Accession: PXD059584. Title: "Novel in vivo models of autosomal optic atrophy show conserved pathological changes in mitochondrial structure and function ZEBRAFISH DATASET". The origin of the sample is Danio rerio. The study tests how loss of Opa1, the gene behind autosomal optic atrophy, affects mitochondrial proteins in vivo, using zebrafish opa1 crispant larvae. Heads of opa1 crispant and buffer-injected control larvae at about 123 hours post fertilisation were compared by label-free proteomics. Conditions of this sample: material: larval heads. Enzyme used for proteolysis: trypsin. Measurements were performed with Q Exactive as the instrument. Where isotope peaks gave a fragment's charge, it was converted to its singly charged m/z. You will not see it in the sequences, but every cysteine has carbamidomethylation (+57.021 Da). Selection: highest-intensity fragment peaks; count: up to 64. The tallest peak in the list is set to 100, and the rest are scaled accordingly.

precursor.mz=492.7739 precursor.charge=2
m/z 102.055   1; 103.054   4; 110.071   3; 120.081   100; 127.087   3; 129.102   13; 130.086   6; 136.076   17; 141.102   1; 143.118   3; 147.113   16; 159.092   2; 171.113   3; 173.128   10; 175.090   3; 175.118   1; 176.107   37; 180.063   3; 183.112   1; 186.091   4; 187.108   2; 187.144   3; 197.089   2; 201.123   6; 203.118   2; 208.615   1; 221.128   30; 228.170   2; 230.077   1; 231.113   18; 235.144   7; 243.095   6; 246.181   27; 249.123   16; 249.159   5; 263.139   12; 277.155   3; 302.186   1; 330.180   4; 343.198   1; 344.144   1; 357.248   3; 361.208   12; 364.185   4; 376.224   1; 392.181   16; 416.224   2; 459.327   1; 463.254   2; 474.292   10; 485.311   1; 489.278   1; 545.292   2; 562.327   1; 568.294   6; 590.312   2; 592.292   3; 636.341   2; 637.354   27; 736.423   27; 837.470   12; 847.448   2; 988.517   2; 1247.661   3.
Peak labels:
| m/z | ion |
|---|---|
| 120.08 | immonium F |
| 221.13 | a2 |
| 736.42 | y6 |
| 246.18 | y2 |
| 637.35 | y5 |
| 231.11 | b2-H2O |
| 136.08 | immonium Y |
| 392.18 | int YLD |
| 147.11 | y1 |
| 249.12 | b2 |
| 129.10 | y1-H2O |
| 837.47 | y7 |
| 361.21 | y3 |
| 263.14 | int VY |
| 173.13 | int TV-CO |
| 474.29 | y4 |
| 235.14 | int VY-CO |
| 130.09 | y1-NH3 |
| 201.12 | int TV |
| 249.16 | int YL-CO |
| 364.19 | int TVY |
| 330.18 | b3-H2O |
| 277.16 | int YL |
| 228.17 | y2-H2O |
| 343.20 | y3-H2O |
| 183.11 | int TV-H2O |
| 376.22 | int VYL |
Proposed peptide: FTVYLDVK
Assignment confidence: 99%
Also possible: -
Chemical formula: C48H73N9O13
Calculated monoisotopic mass: 983.5328 Da
Error: +0.5 ppm
Cleavages seen: 7 of 7
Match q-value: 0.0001
Species: Danio rerio
Order not fixed by the main ion series: none